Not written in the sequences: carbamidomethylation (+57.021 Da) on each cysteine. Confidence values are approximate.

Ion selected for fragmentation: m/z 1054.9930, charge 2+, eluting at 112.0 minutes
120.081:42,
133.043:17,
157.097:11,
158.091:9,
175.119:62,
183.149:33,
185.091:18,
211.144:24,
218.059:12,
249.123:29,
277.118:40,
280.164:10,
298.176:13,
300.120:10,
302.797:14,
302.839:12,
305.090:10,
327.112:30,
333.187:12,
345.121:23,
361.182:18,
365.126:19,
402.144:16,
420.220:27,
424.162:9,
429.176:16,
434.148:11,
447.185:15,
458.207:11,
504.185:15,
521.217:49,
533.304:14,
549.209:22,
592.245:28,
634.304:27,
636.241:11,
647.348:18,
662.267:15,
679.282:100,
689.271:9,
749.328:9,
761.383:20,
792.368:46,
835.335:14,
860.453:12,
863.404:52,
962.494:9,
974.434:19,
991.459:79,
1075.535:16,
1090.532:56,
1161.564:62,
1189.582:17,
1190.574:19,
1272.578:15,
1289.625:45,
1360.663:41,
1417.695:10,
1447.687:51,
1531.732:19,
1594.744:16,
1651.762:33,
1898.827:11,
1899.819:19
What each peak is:
* 175.12 = y1
* 361.18 = y3
* 521.22 = y4
* 592.25 = y5
* 679.28 = y6
* 792.37 = y7
* 863.40 = y8
* 991.46 = y9
* 1090.53 = y10
* 1161.56 = y11
* 1289.63 = y12
* 1360.66 = y13
* 1447.69 = y14
* 1594.74 = y15
* 1651.76 = y16
* 1898.83 = y18
* 211.14 = b2
* 298.18 = b3
* 458.21 = b4
* 749.33 = b7
* 158.09 = y1-NH3
* 504.19 = y4-NH3
* 974.43 = y9-NH3
* 280.16 = b3-H2O
* 183.15 = a2
* 157.10 = internal PS-CO
* 185.09 = internal PS
* 218.06 = internal CG
* 305.09 = internal SCG
* 327.11 = internal PSC-H2O
* 345.12 = internal PSC
* 365.13 = internal CGF
* 402.14 = internal PSCG
* 549.21 = internal PSCGF
* 636.24 = internal PSCGFS
* 120.08 = imm F
* 133.04 = imm C(cam)
* 1899.82 = y18 isotope
Possible peptides:
- LPSCGFSAQAVQAISACGER (99%)
Mods: only the fixed ones
Chemical formula: C87H141N27O30S2
Calculated mass: 2107.9779 Da
Mass error: -3.1 ppm
Intensity explained: 73%
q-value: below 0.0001
Protein: Glutaredoxin (PMI1394, B4EWM4)
Position in protein: 26-45
Precursor neutral mass: 2107.971 Da

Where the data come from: Species in the dataset: Candida albicans and Proteus mirabilis HI4320. The sample was digested using trypsin. Source instrument: Q Exactive HF.